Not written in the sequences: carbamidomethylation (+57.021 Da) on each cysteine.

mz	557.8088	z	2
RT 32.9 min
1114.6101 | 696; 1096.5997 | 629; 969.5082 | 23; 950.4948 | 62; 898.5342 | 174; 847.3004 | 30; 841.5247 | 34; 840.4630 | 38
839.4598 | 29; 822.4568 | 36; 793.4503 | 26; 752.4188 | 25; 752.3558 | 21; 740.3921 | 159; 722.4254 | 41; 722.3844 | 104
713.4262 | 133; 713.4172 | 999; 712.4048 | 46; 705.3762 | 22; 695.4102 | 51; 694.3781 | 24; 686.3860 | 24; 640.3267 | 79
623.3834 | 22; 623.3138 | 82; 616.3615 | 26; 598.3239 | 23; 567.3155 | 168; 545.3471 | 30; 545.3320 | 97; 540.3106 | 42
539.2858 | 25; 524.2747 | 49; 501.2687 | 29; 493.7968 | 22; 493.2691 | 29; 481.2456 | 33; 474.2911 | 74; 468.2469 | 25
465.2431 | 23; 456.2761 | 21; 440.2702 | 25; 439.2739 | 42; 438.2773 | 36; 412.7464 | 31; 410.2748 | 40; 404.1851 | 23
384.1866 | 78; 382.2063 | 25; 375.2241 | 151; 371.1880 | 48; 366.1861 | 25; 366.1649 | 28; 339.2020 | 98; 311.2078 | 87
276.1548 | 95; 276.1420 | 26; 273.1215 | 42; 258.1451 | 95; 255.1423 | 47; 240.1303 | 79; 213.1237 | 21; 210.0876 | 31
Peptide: ESGKPAAVVEK
Assignment confidence: 99%
Modifications: none
Chemical formula: C48H83N13O17
Calculated mass: 1113.6030 Da
Mass error: +0.1 ppm
Matched intensity: 60%
Cleavages seen: 7 of 10
From protein: Elongation factor Ts (tsf, B8GWS2)
Fragment matches: 258.1451 -> y2-H2O, 276.1548 -> y2, 339.2020 -> internal-PAAV, 375.2241 -> y3, 384.1866 -> b4-H2O, 412.7464 -> y8-NH3(2+), 456.2761 -> y4-H2O, 474.2911 -> y4, 545.3320 -> y5, 567.3155 -> internal-PAAVVE, 616.3615 -> y6, 623.3138 -> b7-H2O, 695.4102 -> y7-H2O, 713.4172 -> y7, 722.3844 -> b8-H2O, 740.3921 -> b8, 839.4598 -> b9, 898.5342 -> y9, 950.4948 -> b10-H2O, 1114.6101 -> precursor

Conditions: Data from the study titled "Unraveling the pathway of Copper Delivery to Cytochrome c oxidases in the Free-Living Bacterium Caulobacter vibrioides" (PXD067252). This one is from Caulobacter vibrioides NA1000. The proteins had been digested by trypsin. For these measurements the instrument was timsTOF Pro.